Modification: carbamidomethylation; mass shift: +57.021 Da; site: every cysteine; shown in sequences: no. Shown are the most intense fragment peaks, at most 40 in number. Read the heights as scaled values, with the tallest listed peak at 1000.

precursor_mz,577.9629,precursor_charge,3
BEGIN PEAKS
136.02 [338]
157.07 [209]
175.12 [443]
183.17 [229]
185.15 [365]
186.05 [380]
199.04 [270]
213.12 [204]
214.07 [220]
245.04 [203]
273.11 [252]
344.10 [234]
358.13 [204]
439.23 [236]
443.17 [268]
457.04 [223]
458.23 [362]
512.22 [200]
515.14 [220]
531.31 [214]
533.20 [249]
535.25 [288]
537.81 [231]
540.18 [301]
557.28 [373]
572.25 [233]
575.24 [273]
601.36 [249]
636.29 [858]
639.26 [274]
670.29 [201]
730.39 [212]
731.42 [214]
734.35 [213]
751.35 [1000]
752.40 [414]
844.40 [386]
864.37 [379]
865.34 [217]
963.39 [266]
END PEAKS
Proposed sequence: NVVDEIVVLDTGSTDR
ID confidence: confident
Mass error: -1.0 ppm
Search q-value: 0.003
Protein: Glycosyl transferase, family 2 (Tery_3371, Q10Z51)
Position in protein: 25-40
Observed mass: 1730.867 Da
What each peak is: 175.12 [y1 +R] | 535.25 [y5] | 636.29 [y6 +T] | 751.35 [y7 +D] | 864.37 [y8 +L] | 963.39 [y9 +V] | 214.07 [b2 +NV] | 557.28 [b5 +VDE] | 670.29 [b6 +I] | 273.11 [y2-NH3] | 734.35 [y7-NH3] | 186.05 [a2] | 157.07 [y1-H2O or b3(2+)] | 540.18 [b5-NH3 or b10-H2O(2+)] | 572.25 [p-H2O(3+)] | 752.40 [y7 M+1] | 865.34 [y8 M+1]

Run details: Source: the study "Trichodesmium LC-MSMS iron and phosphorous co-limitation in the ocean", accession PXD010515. The sample was taken from Trichodesmium erythraeum IMS101. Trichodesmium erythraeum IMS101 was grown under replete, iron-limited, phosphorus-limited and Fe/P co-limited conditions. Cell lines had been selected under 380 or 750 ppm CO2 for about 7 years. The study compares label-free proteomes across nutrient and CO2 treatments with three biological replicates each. Sample conditions: strain: IMS101. The peptides result from digestion with trypsin. Instrument for these spectra: Orbitrap Fusion. Fragment masses are of low resolution, good to about 0.5 m/z.